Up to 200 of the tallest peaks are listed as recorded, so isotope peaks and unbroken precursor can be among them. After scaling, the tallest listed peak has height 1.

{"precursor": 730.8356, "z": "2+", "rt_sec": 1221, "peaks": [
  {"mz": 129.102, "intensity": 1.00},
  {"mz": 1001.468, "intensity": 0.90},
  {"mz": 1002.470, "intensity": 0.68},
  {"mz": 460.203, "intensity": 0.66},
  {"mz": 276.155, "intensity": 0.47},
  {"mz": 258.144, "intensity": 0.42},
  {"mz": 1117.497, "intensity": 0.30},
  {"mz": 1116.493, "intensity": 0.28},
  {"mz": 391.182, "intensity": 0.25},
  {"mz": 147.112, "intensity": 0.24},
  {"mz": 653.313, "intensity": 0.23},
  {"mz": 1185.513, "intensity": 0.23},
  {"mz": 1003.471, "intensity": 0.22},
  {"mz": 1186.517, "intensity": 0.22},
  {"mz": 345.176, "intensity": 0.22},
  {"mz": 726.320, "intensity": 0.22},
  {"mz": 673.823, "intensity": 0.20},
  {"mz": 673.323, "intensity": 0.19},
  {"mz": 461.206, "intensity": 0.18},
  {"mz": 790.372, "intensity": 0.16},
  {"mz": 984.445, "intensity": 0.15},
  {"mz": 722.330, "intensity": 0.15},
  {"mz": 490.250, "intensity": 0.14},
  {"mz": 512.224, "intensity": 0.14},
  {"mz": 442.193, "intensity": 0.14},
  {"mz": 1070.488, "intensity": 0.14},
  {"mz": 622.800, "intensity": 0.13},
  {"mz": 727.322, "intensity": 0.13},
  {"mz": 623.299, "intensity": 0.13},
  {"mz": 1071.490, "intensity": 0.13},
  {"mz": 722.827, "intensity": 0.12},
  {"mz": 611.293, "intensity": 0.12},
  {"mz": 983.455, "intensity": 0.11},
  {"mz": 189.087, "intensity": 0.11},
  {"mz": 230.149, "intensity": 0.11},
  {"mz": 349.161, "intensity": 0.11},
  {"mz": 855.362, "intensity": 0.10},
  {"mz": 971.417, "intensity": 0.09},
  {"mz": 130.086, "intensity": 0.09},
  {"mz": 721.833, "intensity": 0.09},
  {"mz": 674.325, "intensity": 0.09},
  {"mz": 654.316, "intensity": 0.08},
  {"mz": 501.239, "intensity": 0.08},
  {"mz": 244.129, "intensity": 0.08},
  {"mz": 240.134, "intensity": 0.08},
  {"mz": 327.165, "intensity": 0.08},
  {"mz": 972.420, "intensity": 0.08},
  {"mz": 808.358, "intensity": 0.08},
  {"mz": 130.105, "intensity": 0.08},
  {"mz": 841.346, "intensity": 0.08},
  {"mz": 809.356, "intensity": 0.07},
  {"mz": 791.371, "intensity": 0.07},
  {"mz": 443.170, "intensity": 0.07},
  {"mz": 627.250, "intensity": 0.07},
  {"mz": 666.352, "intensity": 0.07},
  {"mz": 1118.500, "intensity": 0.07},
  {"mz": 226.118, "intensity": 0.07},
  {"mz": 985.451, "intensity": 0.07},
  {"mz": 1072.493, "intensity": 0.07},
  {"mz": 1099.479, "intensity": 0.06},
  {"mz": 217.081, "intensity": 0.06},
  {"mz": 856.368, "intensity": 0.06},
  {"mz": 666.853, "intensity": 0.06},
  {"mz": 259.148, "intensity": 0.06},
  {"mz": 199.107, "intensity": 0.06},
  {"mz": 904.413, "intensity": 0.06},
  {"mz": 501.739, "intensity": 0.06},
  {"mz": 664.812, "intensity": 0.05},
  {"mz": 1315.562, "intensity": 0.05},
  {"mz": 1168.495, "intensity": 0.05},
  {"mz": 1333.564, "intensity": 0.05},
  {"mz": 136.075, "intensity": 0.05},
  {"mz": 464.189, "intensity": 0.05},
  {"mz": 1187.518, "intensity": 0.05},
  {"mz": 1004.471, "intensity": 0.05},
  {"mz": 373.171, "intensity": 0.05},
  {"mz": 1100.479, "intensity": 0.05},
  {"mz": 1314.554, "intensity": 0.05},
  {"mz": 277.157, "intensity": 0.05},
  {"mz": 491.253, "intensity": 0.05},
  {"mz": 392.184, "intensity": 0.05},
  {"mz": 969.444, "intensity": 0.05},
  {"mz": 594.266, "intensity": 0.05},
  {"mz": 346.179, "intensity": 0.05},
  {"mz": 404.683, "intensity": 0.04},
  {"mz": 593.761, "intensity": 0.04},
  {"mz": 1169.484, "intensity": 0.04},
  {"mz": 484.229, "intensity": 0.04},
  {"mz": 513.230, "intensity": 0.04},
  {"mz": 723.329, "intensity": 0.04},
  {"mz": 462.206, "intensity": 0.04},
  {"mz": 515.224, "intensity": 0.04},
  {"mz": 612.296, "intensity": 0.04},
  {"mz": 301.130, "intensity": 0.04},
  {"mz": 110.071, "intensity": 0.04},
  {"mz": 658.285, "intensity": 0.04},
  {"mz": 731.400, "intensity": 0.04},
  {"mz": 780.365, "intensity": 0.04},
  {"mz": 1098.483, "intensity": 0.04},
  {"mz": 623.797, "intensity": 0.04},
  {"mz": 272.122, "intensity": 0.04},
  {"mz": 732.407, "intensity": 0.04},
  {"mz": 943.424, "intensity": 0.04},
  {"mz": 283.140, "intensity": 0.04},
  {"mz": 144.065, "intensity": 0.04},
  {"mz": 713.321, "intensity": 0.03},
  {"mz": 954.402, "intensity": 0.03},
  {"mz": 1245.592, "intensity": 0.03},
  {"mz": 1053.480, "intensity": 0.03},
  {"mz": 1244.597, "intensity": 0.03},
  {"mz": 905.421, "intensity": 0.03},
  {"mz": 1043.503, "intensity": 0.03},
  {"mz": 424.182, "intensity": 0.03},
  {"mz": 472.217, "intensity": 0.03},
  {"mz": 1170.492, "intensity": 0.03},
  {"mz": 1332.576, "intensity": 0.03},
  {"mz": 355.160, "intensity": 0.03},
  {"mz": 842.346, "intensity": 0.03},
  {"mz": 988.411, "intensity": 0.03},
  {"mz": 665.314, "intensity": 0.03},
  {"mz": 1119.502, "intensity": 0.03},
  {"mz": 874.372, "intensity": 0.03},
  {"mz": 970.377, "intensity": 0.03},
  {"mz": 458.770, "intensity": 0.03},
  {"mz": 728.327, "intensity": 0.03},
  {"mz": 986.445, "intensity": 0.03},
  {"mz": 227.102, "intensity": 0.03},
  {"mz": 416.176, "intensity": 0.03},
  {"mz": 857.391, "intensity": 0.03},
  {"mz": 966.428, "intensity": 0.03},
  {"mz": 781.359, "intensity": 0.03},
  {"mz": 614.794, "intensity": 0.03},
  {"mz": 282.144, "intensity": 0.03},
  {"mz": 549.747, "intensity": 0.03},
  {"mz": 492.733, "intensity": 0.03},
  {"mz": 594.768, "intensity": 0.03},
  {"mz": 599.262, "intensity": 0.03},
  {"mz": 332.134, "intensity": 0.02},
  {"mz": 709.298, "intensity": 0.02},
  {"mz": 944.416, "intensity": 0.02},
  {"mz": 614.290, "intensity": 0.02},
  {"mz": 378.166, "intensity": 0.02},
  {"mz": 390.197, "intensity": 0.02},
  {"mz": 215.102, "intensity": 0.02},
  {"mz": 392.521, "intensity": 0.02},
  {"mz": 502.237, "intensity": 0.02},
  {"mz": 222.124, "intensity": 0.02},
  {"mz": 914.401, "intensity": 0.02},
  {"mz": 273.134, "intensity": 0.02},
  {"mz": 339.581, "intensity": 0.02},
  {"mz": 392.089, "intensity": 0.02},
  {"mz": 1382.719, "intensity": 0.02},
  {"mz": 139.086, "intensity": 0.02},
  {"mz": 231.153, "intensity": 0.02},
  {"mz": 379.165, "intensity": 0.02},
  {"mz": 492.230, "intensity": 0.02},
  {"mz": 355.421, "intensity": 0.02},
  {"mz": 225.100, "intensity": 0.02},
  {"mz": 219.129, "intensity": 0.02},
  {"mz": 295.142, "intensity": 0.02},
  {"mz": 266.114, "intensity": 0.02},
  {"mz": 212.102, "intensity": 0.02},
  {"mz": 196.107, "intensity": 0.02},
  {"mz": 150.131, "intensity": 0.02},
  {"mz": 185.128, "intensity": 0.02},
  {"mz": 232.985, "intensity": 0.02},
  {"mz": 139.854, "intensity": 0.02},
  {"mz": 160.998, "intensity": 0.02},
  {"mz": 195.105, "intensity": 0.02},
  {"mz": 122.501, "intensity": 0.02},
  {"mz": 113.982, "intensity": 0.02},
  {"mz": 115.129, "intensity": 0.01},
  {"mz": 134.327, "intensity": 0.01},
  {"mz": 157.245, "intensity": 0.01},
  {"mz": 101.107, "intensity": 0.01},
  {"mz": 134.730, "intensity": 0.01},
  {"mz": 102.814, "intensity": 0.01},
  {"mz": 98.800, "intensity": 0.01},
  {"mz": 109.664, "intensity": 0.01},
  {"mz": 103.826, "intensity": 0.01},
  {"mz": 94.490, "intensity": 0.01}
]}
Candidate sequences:
- DTKDPNHYVN(+0.98)EK (near certain)
Chemical formula: C62H93N17O24 | Error: -0.9 ppm | Explained intensity: 83% | Cleavages seen: 11 of 11 | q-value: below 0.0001 | Order not fixed by the main ion series: none
Labelled peaks: y1-H2O (129.102), y8 (1001.468), y8 M+1 (1002.470), b4 (460.203), y2 (276.155), y2-H2O (258.144), y9 M+1 (1117.497), y9 (1116.493), y3 (391.182), y1 (147.112), y5 (653.313), b10 (1185.513), y8 M+2 (1003.471), b10 M+1 (1186.517), b3 (345.176), int(PNHYVN(+0.98)) (726.320), y11^2 M+1 (673.823), y11^2 (673.323), b4 M+1 (461.206), y6 (790.372), y8-NH3 (984.445), precursor-H2O^2 M+1 (722.330), y4 (490.250), int(PNHY) (512.224), b4-H2O (442.193), b9 (1070.488), y10^2 (622.800), int(PNHYVN(+0.98)) M+1 (727.322), y10^2 M+1 (623.299), b9 M+1 (1071.490), precursor-H2O^2 M+2 (722.827), int(PNHYV) (611.293), y8-H2O (983.455), a2 (189.087), int(TK) (230.149), int(PNH) (349.161), b8 (971.417), y1-NH3 (130.086), precursor-H2O^2 (721.833), y11^2 M+2 (674.325), y5 M+1 (654.316), y8^2 (501.239), int(KD) (244.129), b3-H2O (327.165), b8 M+1 (972.420), b7 (808.358), y1-H2O M+1 (130.105), b7 M+1 (809.356), y6 M+1 (791.371), y9 M+2 (1118.500), y8-NH3 M+1 (985.451), b9 M+2 (1072.493), b2 (217.081), y2-H2O M+1 (259.148), y7 (904.413), y8^2 M+1 (501.739), y11-NH3^2 (664.812), b11 M+1 (1315.562), b10-NH3 (1168.495), imm Y (136.075), int(DPNH) (464.189), b10 M+2 (1187.518), y8 M+3 (1004.471), y3-H2O (373.171), b11 (1314.554), y2 M+1 (277.157), y4 M+1 (491.253), y3 M+1 (392.184), b3 M+1 (346.179), b7^2 (404.683), int(PNHY) M+1 (513.230), precursor-H2O^2 M+3 (723.329), b4 M+2 (462.206), int(HYVN(+0.98)) (515.224), int(PNHYV) M+1 (612.296), int(HY) (301.130), imm H (110.071), a7 (780.365), y9-H2O (1098.483), y10^2 M+2 (623.797), a8 (943.424), b8-NH3 (954.402), y10 M+1 (1245.592), y10 (1244.597), y7 M+1 (905.421), y11-NH3^2 M+1 (665.314), y9 M+3 (1119.502), int(PNHYVN(+0.98)) M+2 (728.327), y10-NH3^2 M+1 (614.794), y9-H2O^2 (549.747), y10-NH3^2 (614.290), int(YVN(+0.98)) (378.166), int(VN(+0.98)) (215.102), y8^2 M+2 (502.237), int(HY-CO) (273.134), int(TK) M+1 (231.153), y8-H2O^2 (492.230), int(PN) (212.102), imm K (101.107)

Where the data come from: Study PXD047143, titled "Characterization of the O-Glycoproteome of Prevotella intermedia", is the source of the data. In terms of species, the sample is from Prevotella intermedia ATCC 25611 = DSM 20706. Experimental condition: strain: ATCC 25611. Proteins were subjected to digestion with trypsin. Recorded on Orbitrap Fusion Lumos.